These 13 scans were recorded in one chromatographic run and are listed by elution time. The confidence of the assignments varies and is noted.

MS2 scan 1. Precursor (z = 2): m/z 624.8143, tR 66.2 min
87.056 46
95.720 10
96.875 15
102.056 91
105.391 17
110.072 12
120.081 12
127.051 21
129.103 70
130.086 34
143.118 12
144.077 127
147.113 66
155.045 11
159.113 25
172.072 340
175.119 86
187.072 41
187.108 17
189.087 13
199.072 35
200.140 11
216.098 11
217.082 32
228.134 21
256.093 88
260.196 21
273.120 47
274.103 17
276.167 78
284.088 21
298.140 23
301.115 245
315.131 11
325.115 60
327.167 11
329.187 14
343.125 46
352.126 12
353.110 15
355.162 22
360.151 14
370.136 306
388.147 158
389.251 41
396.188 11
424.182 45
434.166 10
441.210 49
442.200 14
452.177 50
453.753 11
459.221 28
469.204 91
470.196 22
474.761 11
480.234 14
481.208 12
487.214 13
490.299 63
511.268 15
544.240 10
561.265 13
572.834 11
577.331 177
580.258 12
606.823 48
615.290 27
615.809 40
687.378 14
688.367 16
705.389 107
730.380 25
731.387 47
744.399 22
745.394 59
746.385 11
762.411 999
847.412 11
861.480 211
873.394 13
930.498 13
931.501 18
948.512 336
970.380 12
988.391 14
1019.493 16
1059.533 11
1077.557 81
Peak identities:
- y1, 175.119
- y2, 276.167
- y3, 389.251
- y4, 490.299
- y5, 577.331
- y6, 705.389
- y7, 762.411
- y8, 861.480
- y9, 948.512
- y9²⁺, 474.761
- y10, 1077.557
- b2, 172.072
- b3, 301.115
- b4, 388.147
- b5, 487.214
- b6, 544.240
- y6-H2O, 687.378
- y6-NH3, 688.367
- y7-H2O, 744.399
- y9-H2O, 930.498
- b4-H2O, 370.136
- b5-H2O, 469.204
- a1, 87.056
- a2, 144.077
- a3, 273.120
- a4, 360.151
- a5, 459.221
- prec-H2O²⁺, 615.809
- internal-SV-CO, 159.113
- internal-GE, 187.072
- internal-SV, 187.108
- internal-ST, 189.087
- internal-ES-H2O, 199.072
- internal-QS, 216.098
- internal-ES, 217.082
- internal-GES-H2O, 256.093
- internal-GES, 274.103
- immonium E, 102.056
Proposed peptide: (cam)-GGESVGQSTLTR
Assignment confidence: favoured

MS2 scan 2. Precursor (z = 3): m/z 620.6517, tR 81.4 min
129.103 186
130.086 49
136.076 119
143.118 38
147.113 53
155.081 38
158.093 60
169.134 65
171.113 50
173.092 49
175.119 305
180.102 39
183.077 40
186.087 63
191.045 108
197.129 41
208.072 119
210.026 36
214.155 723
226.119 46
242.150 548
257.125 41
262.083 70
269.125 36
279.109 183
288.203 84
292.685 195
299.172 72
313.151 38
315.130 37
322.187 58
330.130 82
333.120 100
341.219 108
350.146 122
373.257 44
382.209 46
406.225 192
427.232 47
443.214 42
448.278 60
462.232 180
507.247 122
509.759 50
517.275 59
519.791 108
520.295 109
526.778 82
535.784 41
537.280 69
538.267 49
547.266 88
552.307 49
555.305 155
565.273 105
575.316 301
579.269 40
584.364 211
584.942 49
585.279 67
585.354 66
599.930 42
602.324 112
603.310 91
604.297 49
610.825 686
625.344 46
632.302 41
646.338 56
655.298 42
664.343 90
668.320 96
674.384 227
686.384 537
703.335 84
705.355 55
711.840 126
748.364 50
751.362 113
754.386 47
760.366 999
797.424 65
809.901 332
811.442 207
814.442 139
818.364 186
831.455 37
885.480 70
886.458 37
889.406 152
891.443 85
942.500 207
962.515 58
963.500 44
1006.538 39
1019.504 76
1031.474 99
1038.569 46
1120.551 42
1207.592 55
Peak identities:
- y1, 175.119
- y2, 288.203
- y5, 625.344
- y6, 754.386
- y7, 891.443
- y9, 1019.504
- y10, 1120.551
- y11, 1207.592
- y11²⁺, 604.297
- y13²⁺, 668.320
- y14²⁺, 711.840
- y15²⁺, 760.366
- y15³⁺, 507.247
- y16²⁺, 809.901
- b2, 242.150
- b3, 341.219
- y1-NH3, 158.093
- y4-NH3, 537.280
- y15-H2O²⁺, 751.362
- a2, 214.155
- internal-PSGA, 313.151
Proposed peptide: (cam)-AIVPSGASTGAHEAHELR
Assignment confidence: uncertain

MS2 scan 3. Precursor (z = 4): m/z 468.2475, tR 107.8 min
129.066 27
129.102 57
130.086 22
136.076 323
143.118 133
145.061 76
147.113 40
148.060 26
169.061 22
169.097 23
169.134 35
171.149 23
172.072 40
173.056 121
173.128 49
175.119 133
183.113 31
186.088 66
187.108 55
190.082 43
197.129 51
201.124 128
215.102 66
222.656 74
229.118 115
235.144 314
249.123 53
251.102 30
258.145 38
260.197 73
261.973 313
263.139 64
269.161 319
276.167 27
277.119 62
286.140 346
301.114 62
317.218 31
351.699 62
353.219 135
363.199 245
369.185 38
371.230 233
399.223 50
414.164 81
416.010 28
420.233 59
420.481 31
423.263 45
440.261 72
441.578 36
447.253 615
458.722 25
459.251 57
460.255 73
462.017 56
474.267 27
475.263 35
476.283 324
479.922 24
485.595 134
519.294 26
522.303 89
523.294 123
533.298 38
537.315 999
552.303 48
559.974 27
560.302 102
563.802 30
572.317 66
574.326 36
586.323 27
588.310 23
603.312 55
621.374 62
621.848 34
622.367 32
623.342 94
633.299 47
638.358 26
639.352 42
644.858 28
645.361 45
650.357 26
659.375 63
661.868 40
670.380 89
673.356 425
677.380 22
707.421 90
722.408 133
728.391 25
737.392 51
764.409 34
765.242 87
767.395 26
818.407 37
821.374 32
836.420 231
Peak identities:
- y1, 175.119
- y3²⁺, 222.656
- y5²⁺, 351.699
- y9²⁺, 572.317
- y10²⁺, 621.848
- y11²⁺, 670.380
- y11³⁺, 447.253
- y12³⁺, 485.595
- y13³⁺, 523.294
- b2, 173.056
- b3, 301.114
- y9-NH3²⁺, 563.802
- y11-NH3²⁺, 661.868
- a2, 145.061
Proposed peptide: DGQLDPVIGRDEEIRR as its M+2 isotope
Assignment confidence: secure
Calculated monoisotopic mass: 1866.9548 Da | Residues the ladder does not order: D1-G2, I8-D11, I14-R15

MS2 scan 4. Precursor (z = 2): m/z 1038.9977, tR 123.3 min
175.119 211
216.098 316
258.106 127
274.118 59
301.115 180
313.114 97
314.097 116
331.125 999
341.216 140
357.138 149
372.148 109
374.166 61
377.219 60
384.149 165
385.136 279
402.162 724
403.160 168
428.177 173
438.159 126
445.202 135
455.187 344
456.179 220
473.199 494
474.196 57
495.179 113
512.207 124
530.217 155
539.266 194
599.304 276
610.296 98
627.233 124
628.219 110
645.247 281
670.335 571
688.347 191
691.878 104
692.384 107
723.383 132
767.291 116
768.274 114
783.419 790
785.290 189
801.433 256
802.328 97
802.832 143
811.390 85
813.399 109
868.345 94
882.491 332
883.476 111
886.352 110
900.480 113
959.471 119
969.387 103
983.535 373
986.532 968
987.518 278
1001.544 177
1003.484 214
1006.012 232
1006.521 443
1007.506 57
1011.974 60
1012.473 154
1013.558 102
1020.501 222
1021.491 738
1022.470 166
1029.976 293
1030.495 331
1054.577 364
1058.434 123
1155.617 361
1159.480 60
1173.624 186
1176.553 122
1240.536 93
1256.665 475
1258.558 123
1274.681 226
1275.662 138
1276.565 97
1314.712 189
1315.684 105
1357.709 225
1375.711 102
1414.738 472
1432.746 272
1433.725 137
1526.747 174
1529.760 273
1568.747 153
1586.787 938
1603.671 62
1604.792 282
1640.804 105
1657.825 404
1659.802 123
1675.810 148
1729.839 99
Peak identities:
- y6, 688.347
- y7, 801.433
- y8, 900.480
- y9, 1001.544
- y11, 1173.624
- y12, 1274.681
- y13, 1375.711
- y14, 1432.746
- y16, 1604.792
- y17, 1675.810
- b2, 216.098
- b3, 331.125
- b4, 402.162
- b5, 473.199
- b6, 530.217
- b7, 645.247
- b14, 1276.565
- y8-NH3, 883.476
- y9-H2O, 983.535
- y10-H2O, 1054.577
- y11-H2O, 1155.617
- y12-H2O, 1256.665
- y13-H2O, 1357.709
- y14-H2O, 1414.738
- y15-H2O, 1529.760
- y16-H2O, 1586.787
- y17-H2O, 1657.825
- y18-NH3, 1729.839
- b3-H2O, 313.114
- b3-NH3, 314.097
- b4-H2O, 384.149
- b4-NH3, 385.136
- b5-H2O, 455.187
- b5-NH3, 456.179
- b6-H2O, 512.207
- b7-H2O, 627.233
- b7-NH3, 628.219
- b10-H2O, 886.352
- b12-H2O, 1058.434
- b13-H2O, 1159.480
- b14-H2O, 1258.558
- a4, 374.166
- a5, 445.202
- prec-H2O²⁺, 1029.976
- prec-NH3²⁺, 1030.495
- internal-DAA, 258.106
- internal-NDA, 301.115
- internal-NDAA, 372.148
Proposed peptide: TNDAAGDGTTTATVLAHAM(diox)VK
Assignment confidence: probable
Calculated monoisotopic mass: 2075.9793 Da | Error: +0.7 ppm | Residues the ladder does not order: T1-N2, T11-A12, A16-K21

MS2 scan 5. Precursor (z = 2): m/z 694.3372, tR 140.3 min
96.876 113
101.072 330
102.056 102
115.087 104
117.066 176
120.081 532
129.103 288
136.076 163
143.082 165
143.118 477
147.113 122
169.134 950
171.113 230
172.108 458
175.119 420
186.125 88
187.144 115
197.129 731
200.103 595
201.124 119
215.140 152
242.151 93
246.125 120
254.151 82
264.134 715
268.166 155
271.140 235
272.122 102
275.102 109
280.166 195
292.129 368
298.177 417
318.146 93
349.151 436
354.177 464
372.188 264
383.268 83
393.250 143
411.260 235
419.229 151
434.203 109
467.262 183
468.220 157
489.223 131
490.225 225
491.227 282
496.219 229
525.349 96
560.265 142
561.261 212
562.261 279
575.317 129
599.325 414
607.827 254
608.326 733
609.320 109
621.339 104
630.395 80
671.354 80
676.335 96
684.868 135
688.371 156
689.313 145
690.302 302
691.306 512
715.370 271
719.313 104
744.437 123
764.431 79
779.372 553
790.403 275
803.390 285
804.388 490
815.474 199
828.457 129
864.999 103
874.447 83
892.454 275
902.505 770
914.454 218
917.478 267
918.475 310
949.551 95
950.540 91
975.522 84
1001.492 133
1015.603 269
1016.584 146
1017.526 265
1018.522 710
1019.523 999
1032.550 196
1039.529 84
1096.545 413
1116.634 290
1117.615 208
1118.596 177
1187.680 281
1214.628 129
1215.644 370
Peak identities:
- y1, 147.113
- y5, 419.229
- y7, 575.317
- y9, 779.372
- y10, 892.454
- y11, 1039.529
- y12, 1096.545
- b2, 292.129
- b3, 349.151
- b4, 496.219
- y1-H2O, 129.103
- y2-NH3, 201.124
- y9-CH4SO, 715.370
- y10-CH4SO, 828.457
- y10-H2O, 874.447
- y11-CH4SO, 975.522
- y12-CH4SO, 1032.550
- a1, 117.066
- a2, 264.134
- immonium F, 120.081
Proposed peptide: (cam)-SFGFIGM(ox)GVSGGAK
Assignment confidence: favoured

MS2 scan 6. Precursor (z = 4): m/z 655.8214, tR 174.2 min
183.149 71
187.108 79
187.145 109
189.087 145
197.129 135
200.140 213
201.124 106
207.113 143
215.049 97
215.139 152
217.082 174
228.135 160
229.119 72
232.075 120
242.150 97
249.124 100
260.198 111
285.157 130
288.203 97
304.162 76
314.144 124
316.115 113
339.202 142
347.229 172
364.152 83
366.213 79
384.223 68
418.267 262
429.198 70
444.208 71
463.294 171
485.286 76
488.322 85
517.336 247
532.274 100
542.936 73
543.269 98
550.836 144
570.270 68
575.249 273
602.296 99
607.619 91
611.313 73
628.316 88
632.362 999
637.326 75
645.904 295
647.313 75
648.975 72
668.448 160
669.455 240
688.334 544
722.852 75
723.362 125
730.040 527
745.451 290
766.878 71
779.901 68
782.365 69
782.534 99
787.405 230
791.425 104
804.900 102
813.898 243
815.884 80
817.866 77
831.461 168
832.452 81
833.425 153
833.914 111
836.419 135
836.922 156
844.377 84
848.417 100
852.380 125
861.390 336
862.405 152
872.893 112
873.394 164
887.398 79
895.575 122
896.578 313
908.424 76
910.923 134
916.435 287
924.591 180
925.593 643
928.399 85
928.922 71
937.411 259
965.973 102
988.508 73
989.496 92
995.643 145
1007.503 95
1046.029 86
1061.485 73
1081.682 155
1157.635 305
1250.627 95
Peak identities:
- y2, 260.198
- y3, 347.229
- y4, 418.267
- y5, 517.336
- y6, 632.362
- y7, 745.451
- y11, 1250.627
- y13²⁺, 722.852
- y15²⁺, 836.419
- y16²⁺, 916.435
- y17²⁺, 965.973
- b5, 575.249
- b6, 688.334
- b7, 787.405
- b9, 1061.485
- b15²⁺, 872.893
- b16²⁺, 937.411
- y4-NH3²⁺, 201.124
- b16-H2O²⁺, 928.399
- internal-NIG, 285.157
- internal-DEA, 316.115
- internal-DEAI, 429.198
- internal-KDEA, 444.208
- y15²⁺+i, 836.922
- b15²⁺+i, 873.394
Proposed peptide: MKDEAIVC(cam)NIGHFDNEIDVASLK as its M+2 isotope
Assignment confidence: secure
Calculated monoisotopic mass: 2617.2516 Da | Residues the ladder does not order: M1-A5, G11-H12, F13-N15, L22-K23

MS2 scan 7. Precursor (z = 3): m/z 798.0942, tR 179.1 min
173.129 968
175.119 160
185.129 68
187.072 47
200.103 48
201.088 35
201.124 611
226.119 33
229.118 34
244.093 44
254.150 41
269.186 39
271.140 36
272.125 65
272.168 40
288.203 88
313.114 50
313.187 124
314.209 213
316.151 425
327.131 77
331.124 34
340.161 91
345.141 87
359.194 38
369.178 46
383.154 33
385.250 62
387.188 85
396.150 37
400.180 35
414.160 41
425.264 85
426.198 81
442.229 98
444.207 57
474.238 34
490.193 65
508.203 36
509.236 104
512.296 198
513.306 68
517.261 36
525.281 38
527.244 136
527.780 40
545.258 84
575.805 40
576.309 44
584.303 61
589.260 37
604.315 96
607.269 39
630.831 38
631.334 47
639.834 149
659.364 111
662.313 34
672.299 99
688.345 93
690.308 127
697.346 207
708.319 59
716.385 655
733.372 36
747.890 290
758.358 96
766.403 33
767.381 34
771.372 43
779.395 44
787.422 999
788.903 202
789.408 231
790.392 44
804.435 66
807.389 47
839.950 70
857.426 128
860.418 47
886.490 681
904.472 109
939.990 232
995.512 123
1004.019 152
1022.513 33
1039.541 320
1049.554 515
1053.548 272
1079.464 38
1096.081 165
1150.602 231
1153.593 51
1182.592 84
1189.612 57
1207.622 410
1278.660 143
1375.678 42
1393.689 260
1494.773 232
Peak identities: nothing assigned
Proposed peptide: unidentified

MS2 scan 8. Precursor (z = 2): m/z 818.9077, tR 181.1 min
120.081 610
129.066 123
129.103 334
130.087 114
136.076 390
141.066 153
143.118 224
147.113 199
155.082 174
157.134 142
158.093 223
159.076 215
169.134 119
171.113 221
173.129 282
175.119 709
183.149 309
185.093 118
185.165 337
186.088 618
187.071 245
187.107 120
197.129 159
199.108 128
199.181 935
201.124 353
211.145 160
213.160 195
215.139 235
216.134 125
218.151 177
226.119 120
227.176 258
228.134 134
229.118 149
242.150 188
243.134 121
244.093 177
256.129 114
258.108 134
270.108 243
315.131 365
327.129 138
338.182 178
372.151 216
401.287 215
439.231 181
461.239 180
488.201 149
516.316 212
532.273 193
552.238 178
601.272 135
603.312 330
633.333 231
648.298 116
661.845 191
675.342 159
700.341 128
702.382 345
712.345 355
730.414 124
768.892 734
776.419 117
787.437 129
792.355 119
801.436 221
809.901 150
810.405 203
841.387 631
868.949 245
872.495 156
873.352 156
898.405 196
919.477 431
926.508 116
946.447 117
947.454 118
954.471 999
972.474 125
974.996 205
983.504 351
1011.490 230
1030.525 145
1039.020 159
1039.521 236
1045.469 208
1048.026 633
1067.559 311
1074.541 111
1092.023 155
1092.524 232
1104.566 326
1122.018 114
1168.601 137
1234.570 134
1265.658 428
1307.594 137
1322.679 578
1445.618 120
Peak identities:
- y1, 175.119
- y2, 338.182
- y3, 439.231
- y5, 712.345
- y6, 841.387
- y7, 954.471
- y8, 1067.559
- y9, 1168.601
- y10, 1265.658
- y10²⁺, 633.333
- y11, 1322.679
- y11²⁺, 661.845
- b1, 129.066
- b2, 186.088
- b3, 315.131
- b4, 372.151
- b6-H2O, 552.238
- a2, 158.093
- prec-H2O²⁺, 809.901
- internal-GEG, 244.093
- internal-GPT, 256.129
- immonium Y, 136.076
- prec-H2O²⁺+i, 810.405
Proposed peptide: (cam)-AGEGPTLLEC(cam)LTYR
Assignment confidence: probable
Calculated monoisotopic mass: 1635.7927 Da | Error: +5.0 ppm | Residues the ladder does not order: C10-L11

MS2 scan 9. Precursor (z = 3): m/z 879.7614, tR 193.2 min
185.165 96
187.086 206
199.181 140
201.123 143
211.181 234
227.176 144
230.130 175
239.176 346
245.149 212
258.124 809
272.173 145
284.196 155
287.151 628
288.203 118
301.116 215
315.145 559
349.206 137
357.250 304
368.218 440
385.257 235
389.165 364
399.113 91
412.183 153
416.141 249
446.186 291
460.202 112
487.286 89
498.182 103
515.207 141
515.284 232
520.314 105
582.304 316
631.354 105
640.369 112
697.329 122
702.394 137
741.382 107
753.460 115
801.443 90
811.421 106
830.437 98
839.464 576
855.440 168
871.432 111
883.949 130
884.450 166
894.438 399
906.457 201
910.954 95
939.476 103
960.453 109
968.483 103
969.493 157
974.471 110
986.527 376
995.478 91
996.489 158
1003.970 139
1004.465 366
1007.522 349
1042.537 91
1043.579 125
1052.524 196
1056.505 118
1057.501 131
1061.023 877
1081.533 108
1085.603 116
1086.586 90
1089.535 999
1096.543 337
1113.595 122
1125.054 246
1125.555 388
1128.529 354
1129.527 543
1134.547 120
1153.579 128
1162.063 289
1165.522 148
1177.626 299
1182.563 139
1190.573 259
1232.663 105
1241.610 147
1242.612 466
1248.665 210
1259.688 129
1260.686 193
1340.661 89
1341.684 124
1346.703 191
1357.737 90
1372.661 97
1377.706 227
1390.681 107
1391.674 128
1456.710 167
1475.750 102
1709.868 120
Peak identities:
- y2, 272.173
- y3, 385.257
- y7, 839.464
- y8, 986.527
- y9, 1085.603
- y10, 1232.663
- y11, 1346.703
- y12, 1475.750
- y14²⁺, 883.949
- y18²⁺, 1089.535
- y19²⁺, 1125.054
- y20²⁺, 1190.573
- b2, 258.124
- b3, 389.165
- b4, 460.202
- y16-H2O²⁺, 996.489
- a2, 230.130
- internal-PADQ, 412.183
- y14²⁺+i, 884.450
- y19²⁺+i, 1125.555
Proposed peptide: AWMAPADQPH(cam)ENFVFPEEVLPR
Assignment confidence: outside chance
Close rivals: AWMAPAD(cam)QPHENFVFPEEVLPR, outside chance; (cam)-AWMAPADQPHENFVFPEEVLPR, outside chance

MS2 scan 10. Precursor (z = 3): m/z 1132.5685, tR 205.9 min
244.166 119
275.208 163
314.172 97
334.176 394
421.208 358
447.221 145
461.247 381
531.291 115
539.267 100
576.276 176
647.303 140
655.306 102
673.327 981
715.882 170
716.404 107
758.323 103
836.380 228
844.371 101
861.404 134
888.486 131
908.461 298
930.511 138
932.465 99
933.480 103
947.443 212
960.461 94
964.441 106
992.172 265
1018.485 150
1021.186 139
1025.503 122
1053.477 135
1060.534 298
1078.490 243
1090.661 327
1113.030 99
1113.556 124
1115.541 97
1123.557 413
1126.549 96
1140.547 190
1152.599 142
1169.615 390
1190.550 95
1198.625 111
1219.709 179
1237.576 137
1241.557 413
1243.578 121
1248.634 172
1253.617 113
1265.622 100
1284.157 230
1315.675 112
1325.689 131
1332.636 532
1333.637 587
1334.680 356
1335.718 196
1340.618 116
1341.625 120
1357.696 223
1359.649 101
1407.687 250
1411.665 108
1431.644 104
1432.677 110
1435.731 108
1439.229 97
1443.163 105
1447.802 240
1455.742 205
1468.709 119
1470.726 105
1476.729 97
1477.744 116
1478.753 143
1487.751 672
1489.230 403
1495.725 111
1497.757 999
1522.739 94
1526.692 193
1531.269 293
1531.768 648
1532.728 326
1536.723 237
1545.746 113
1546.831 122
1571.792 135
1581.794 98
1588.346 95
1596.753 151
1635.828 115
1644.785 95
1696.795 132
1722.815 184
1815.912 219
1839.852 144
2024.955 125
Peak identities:
- y2, 275.208
- y9, 1090.661
- y10, 1219.709
- y12, 1447.802
- y21²⁺, 1248.634
- y22²⁺, 1284.157
- y23²⁺, 1357.696
- y24²⁺, 1439.229
- y25²⁺, 1487.751
- y26²⁺, 1531.269
- y26³⁺, 1021.186
- b3, 334.176
- b4, 421.208
- y12-NH3²⁺, 715.882
- y23-CH4SO²⁺, 1325.689
- y25-CH4SO²⁺, 1455.742
- y25-H2O²⁺, 1478.753
- y26-NH3²⁺, 1522.739
- prec-NH3³⁺, 1126.549
- y26²⁺+i, 1531.768
Proposed peptide: GYISPYFATDTERM(ox)EAVLDEPYILLTDKK as its M+1 isotope
Assignment confidence: probable
Calculated monoisotopic mass: 3393.6690 Da | Residues the ladder does not order: G1-I3, T9-V17, L18-D19, P21-D27

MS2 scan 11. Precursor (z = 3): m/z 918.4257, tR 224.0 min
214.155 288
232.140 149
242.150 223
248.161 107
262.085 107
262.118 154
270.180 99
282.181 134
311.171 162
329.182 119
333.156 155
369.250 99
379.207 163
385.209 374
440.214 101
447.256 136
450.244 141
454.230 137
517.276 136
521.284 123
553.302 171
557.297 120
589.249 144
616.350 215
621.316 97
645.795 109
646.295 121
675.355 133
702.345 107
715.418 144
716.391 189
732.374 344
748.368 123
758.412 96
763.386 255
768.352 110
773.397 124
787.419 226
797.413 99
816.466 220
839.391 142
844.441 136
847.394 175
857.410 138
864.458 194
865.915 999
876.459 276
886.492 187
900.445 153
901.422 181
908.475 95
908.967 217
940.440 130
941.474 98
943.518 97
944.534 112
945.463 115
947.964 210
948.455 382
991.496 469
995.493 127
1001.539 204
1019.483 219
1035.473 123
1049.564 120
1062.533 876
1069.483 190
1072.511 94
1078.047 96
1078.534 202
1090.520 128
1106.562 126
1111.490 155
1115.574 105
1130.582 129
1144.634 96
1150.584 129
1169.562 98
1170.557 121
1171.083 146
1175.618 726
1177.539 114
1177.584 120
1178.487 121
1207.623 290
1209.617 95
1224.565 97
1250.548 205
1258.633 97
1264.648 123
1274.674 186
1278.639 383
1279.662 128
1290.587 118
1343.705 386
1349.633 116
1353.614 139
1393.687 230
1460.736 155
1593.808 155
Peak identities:
- y2, 248.161
- y4, 447.256
- y6, 675.355
- y7, 732.374
- y8, 847.394
- y9, 948.455
- y10, 1019.483
- y11, 1090.520
- y12, 1250.548
- y13, 1349.633
- b2, 262.085
- b13, 1290.587
- y11-H2O, 1072.511
- y18-NH3²⁺, 901.422
- b3-CH4SO, 311.171
Proposed peptide: NM(ox)ITGAAQMDGAILVC(cam)AATDGPMAQTK as its M+1 isotope
Assignment confidence: favoured
Close rivals: NM(ox)ITGAAQ(deam)MDGAILVC(cam)AATDGPMAQTK, outside chance; NMITGAAQM(ox)DGAILVC(cam)AATDGPMAQTK as its M+1 isotope, outside chance

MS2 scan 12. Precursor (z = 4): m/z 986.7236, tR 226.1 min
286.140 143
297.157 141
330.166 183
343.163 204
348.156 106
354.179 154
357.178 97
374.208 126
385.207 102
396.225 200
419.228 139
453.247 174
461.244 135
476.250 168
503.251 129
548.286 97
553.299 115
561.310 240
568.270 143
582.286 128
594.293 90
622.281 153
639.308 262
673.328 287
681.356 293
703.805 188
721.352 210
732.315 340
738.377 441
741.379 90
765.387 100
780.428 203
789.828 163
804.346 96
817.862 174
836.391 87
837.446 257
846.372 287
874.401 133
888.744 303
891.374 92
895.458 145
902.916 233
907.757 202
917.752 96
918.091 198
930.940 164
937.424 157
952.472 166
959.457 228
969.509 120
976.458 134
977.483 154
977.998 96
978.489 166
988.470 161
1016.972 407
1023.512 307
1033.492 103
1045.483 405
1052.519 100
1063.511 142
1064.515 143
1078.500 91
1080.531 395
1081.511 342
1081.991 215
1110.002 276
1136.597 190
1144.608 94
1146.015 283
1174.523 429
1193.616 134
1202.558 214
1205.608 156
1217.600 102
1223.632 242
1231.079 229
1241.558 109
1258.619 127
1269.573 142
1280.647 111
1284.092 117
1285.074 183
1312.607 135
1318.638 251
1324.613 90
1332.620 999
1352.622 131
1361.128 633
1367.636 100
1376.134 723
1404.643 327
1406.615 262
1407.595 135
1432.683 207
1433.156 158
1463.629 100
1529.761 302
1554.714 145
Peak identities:
- y4, 561.310
- y7, 1033.492
- y11, 1406.615
- y11²⁺, 703.805
- y12, 1463.629
- y12²⁺, 732.315
- y13²⁺, 789.828
- y14²⁺, 846.372
- y15²⁺, 902.916
- y16²⁺, 959.457
- y17²⁺, 1016.972
- y18²⁺, 1045.483
- y19²⁺, 1110.002
- y20²⁺, 1174.523
- y21²⁺, 1231.079
- y22²⁺, 1312.607
- y23²⁺, 1361.128
- y23³⁺, 907.757
- y24²⁺, 1404.643
- b4, 297.157
- b5, 396.225
- b7, 582.286
- b8, 681.356
- b9, 780.428
- b10, 895.458
- b11, 1023.512
- b12, 1136.597
- b13, 1223.632
- y23-NH3²⁺, 1352.622
- b13-H2O, 1205.608
- internal-AVD, 286.140
- internal-VDQ, 343.163
- internal-SPY, 348.156
- internal-DQI, 357.178
- internal-PYL, 374.208
- internal-VDAV, 385.207
- internal-ISPY, 461.244
- internal-PYLE, 503.251
- internal-PAVDAV, 553.299
Proposed peptide: AGPAVDAVVDQISPYLEEGDLLIDGGNSDYH(cam)DTERR
Assignment confidence: outside chance
Close rivals: (cam)-AGPAVDAVVDQISPYLEEGDLLIDGGNSDYHDTERR, outside chance; AGPAVD(cam)AVVDQISPYLEEGDLLIDGGNSDYHDTERR, outside chance; AGPAVDAVVDQISPYLEEGDLLIDGGNSD(cam)YHDTERR, outside chance

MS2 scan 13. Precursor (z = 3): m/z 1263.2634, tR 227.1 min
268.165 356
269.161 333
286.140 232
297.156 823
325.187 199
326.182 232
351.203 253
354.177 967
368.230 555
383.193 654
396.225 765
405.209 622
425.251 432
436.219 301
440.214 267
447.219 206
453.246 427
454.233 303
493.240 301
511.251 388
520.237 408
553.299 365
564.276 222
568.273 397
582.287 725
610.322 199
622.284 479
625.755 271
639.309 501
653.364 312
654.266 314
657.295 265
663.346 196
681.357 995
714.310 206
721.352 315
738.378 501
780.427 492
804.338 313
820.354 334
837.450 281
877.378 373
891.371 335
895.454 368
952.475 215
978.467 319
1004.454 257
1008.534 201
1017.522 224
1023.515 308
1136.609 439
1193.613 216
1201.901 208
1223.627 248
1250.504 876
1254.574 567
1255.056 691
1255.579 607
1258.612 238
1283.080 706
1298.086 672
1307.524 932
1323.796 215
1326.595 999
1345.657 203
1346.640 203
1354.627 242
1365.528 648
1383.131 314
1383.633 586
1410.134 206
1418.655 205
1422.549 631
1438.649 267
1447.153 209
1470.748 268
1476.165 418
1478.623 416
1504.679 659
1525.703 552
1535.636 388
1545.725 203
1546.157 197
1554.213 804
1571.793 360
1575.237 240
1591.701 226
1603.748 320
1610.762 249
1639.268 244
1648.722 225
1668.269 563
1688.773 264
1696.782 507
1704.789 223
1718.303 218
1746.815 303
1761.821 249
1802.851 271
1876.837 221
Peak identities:
- y3, 405.209
- y4, 520.237
- y5, 714.310
- y6, 877.378
- y10, 1250.504
- y10²⁺, 625.755
- y11, 1307.524
- y11²⁺, 654.266
- y12, 1422.549
- y13, 1535.636
- y14, 1648.722
- y15, 1761.821
- y16, 1876.837
- y22²⁺, 1283.080
- y23²⁺, 1326.595
- y24²⁺, 1383.131
- y25²⁺, 1447.153
- y26²⁺, 1504.679
- y27²⁺, 1554.213
- y28²⁺, 1603.748
- y29²⁺, 1639.268
- y30²⁺, 1696.782
- b4, 297.156
- b5, 396.225
- b6, 511.251
- b7, 582.287
- b8, 681.357
- b9, 780.427
- b10, 895.454
- b11, 1023.515
- b12, 1136.609
- b13, 1223.627
- y25-NH3²⁺, 1438.649
- b6-H2O, 493.240
- b7-H2O, 564.276
- b8-H2O, 663.346
- a4, 269.161
- a5, 368.230
- a8, 653.364
- internal-PAV, 268.165
- internal-AVD, 286.140
- internal-GPAV, 325.187
- internal-PAVD, 383.193
- internal-PAVDA, 454.233
- internal-PAVDAV, 553.299
- y24²⁺+i, 1383.633
Proposed peptide: AGPAVDAVVDQISPYLEEGDLLIDGGNSDYH(cam)DTER
Assignment confidence: outside chance
Close rivals: AGPAVDAVVDQISPYLEEGDLLIDGGNSD(cam)YHDTER, outside chance; AGPAVDAVVDQISPYLE(cam)EGDLLIDGGNSDYHDTER, outside chance; AGPAVDAVVDQISPYLEE(cam)GDLLIDGGNSDYHDTER, outside chance

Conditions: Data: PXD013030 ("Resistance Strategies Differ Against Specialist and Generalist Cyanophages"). The study examines how naturally resistant marine Synechococcus cyanobacteria resist infection by specialist and generalist cyanophages, and whether resistance acts outside the cell (blocking entry) or inside it (arrest during infection). Proteomics was run on cyanobacterial cultures infected with cyanophages, plus an uninfected culture. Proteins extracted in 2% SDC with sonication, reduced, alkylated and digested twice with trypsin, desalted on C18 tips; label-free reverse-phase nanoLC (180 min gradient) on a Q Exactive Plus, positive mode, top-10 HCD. The peptides come from proteins digested with trypsin. Precursor fragmentation: HCD.